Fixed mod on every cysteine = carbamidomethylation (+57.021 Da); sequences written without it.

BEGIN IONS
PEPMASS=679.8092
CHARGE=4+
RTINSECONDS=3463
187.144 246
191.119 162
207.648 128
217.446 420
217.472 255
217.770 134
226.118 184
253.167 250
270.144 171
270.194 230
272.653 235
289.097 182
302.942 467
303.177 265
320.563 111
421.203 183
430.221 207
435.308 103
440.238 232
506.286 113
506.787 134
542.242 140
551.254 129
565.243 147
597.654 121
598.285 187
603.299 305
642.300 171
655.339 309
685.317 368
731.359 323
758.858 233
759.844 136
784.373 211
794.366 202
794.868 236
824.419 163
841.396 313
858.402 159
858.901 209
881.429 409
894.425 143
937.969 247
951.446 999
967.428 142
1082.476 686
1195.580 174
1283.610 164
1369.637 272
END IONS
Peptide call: LRCPQEGCGAAFSSLMGYQYHQR (0.99)
Elemental formula: C115H174N36O35S3
Calculated monoisotopic mass: 2715.2104 Da
Precursor error: -1.0 ppm
Matched intensity: 62%
Protein: Zinc finger protein 512B (ZNF512B, Q96KM6)
Species: Homo sapiens
Neutral mass: 2715.208 Da
Labelled peaks:
m/z 303.177: y2+ +QR
m/z 440.238: y3+ +H
m/z 603.299: y4+ +Y
m/z 731.359: y5+ +Q
m/z 894.425: y6+ +Y
m/z 951.446: y7+ +G
m/z 1082.476: y8+ +M
m/z 1195.580: y9+ +L
m/z 598.285: y9++
m/z 1369.637: y11+ +SS
m/z 685.317: y11++
m/z 758.858: y12++ +F
m/z 794.366: y13++ +A
m/z 858.402: y15++ +GA
m/z 270.194: b2+ +LR
m/z 430.221: b3+ +C
m/z 655.339: b5+ +PQ
m/z 784.373: b6+ +E
m/z 841.396: b7+ +G
m/z 421.203: b7++
m/z 565.243: b10++ +CGA
m/z 253.167: b2-NH3+
m/z 226.118: internal PQ
m/z 289.097: internal CGA
m/z 794.868: y13++ isotope
m/z 858.901: y15++ isotope

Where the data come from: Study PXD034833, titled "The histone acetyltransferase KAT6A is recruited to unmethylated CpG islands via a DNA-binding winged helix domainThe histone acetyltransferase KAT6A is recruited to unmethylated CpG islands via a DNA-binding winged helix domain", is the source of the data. Organism of origin: Homo sapiens. The sample: strain: HEK293; material: cells; extract: FLAG immunoprecipitation. The peptides come from proteins digested with trypsin. Fragmentation was carried out by HCD, with Q Exactive HF as the instrument.